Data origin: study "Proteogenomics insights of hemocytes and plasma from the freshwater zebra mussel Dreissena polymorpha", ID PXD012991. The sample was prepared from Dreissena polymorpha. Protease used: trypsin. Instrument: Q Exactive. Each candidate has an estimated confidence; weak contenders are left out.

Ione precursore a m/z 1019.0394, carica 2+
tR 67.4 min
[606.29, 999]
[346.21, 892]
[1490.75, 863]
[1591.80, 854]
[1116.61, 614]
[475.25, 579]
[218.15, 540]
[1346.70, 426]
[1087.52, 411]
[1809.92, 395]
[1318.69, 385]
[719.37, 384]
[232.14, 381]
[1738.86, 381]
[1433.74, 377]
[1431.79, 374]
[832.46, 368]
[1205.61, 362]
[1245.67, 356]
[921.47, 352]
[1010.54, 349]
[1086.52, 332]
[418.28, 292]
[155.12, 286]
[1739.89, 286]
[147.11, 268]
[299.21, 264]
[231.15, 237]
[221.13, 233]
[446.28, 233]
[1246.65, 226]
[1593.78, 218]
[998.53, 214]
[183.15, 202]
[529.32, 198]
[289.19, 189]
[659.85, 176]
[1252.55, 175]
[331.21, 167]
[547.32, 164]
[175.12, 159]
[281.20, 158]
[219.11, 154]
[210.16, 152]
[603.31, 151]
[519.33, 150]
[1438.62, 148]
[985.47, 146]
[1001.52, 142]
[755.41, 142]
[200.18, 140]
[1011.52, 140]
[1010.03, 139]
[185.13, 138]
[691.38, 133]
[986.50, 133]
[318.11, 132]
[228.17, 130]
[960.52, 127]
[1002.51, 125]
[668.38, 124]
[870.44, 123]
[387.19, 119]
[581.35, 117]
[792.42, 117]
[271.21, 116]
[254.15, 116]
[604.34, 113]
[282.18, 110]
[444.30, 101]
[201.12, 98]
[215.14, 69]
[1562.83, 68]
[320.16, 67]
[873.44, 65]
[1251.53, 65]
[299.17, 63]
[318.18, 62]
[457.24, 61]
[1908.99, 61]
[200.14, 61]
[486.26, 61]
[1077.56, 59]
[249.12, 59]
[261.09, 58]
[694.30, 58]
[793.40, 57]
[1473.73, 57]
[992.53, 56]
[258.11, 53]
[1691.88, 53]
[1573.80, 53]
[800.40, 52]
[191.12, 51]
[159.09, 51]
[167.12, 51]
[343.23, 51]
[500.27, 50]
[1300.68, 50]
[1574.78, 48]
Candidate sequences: {"KVAFTGSTEVGQLIMEGAAK": "very high, 98%"}
PTMs: none
Chemical formula: C89H149N23O29S
Calculated mass: 2036.0612 Da
Precursor error: +1.5 ppm
Intensity explained: 70%
Backbone bonds with an ion: 18 of 19
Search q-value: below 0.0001
Labelled peaks: y1 = 147.11, y2 = 218.15, y3 = 289.19, y4 = 346.21, y5 = 475.25, y6 = 606.29, y7 = 719.37, y8 = 832.46, y9 = 960.52, y11 = 1116.61, y13 = 1346.70, y14 = 1433.74, y15 = 1490.75, y16 = 1591.80, y17 = 1738.86, y18 = 1809.92, y19 = 1908.99, b2 = 228.17, b3 = 299.21, b4 = 446.28, b5 = 547.32, b6 = 604.34, b7 = 691.38, b8 = 792.42, b9 = 921.47, b11 = 1077.56, b12 = 1205.61, b12++ = 603.31, b13 = 1318.69, b13++ = 659.85, b14 = 1431.79, b15 = 1562.83, b16 = 1691.88, y2-H2O = 200.14, y2-NH3 = 201.12, y5-H2O = 457.24, y10-H2O++ = 500.27, y15-NH3 = 1473.73, y16-H2O = 1573.80, y16-NH3 = 1574.78, b2-H2O = 210.16, b3-H2O = 281.20, b3-NH3 = 282.18, b5-H2O = 529.32, b13-H2O = 1300.68, a2 = 200.18, a3 = 271.21, a4 = 418.28, a5 = 519.33, prec-H2O++ = 1010.03, int AF-CO = 191.12, int AF = 219.11, int FT-CO = 221.13, int FT = 249.12, int EGA = 258.11, int ME = 261.09, int GQL = 299.17, int MEG = 318.11, int VAF = 318.18, int AFT = 320.16, int TEVG = 387.19